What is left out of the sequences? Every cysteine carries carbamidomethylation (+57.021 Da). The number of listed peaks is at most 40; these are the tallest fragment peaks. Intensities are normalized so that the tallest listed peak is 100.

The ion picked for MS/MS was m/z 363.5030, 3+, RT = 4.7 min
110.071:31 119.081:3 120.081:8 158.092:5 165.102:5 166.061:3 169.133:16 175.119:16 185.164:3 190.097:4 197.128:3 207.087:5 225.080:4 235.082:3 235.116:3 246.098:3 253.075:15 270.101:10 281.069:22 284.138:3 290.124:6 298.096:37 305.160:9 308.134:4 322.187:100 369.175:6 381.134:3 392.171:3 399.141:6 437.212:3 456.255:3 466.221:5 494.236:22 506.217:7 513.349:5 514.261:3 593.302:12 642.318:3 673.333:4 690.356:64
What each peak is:
m/z 175.119: y1 +R
m/z 322.187: y2 +F
m/z 437.212: y3 +D
m/z 494.236: y4 +G
m/z 593.302: y5 +V
m/z 690.356: y6 +P
m/z 399.141: b3 +TCH
m/z 158.092: y1-NH3
m/z 305.160: y2-NH3
m/z 673.333: y6-NH3
m/z 381.134: b3-H2O
m/z 169.133: internal PV-CO
m/z 197.128: internal PV
m/z 270.101: internal CH-CO
m/z 298.096: internal CH
m/z 369.175: internal PVGD
m/z 110.071: imm(H)
m/z 120.081: imm(F)
Rank 1: TCHPVGDFR (99%)
Elemental formula: C46H69N15O14S
Calculated mass: 1087.4869 Da
Precursor mass error: +0.2 ppm
Explained intensity: 76%
Bonds covered: 6 of 8
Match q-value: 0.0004
Measured neutral mass: 1087.487 Da

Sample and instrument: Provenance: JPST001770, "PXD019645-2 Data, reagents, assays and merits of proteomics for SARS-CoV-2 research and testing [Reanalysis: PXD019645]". The peptides result from digestion with trypsin. The instrument used was Orbitrap Fusion Lumos.